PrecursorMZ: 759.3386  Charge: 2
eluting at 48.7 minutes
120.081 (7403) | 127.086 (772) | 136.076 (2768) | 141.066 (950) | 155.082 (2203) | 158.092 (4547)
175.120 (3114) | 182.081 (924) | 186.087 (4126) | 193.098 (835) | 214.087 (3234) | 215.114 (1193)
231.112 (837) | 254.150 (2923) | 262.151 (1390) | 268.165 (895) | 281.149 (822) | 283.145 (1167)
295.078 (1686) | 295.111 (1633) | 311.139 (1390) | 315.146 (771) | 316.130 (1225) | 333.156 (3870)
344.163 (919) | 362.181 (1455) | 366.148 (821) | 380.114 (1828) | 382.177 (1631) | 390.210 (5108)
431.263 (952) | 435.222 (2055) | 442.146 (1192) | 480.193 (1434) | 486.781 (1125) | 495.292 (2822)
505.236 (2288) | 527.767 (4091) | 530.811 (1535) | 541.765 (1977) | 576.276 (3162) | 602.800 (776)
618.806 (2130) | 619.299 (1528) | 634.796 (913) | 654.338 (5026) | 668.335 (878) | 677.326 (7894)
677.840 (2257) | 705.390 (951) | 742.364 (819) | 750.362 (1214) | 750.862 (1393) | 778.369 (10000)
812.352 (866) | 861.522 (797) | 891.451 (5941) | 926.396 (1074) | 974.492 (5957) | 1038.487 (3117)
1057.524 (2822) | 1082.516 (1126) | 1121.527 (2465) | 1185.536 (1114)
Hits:
  NAFM[+15.9949]M[+15.9949]LTTADQSR, secure
Modified residues: oxidation on M4 and oxidation on M5 | Mass error: -1.6 ppm | Backbone bonds with an ion: 11 of 12 | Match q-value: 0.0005 | From protein: Coatomer subunit beta (PTSG_00644, F2TX28) | Measured neutral mass: 1516.663 Da
Peak labels: y1 = 175.120 | y2 = 262.151 | y3 = 390.210 | y4 = 505.236 | y5 = 576.276 | y6 = 677.326 | y7 = 778.369 | y8 = 891.451 | y9 = 1038.487 | y10 = 1185.536 | b2 = 186.087 | b3 = 333.156 | b4 = 480.193 | y9-CH4SO = 974.492 | y10-CH4SO = 1121.527 | b3-H2O = 315.146 | b3-NH3 = 316.130 | a2 = 158.092 | int. M[+15.9949]M[+15.9949] = 295.078 | int. FM[+15.9949] = 295.111 | int. AFM[+15.9949] = 366.148 | int. FM[+15.9949]M[+15.9949] = 442.146 | imm(F) = 120.081

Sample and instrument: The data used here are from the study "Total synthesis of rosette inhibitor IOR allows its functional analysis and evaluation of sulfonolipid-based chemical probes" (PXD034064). Peptides were produced with trypsin as the protease.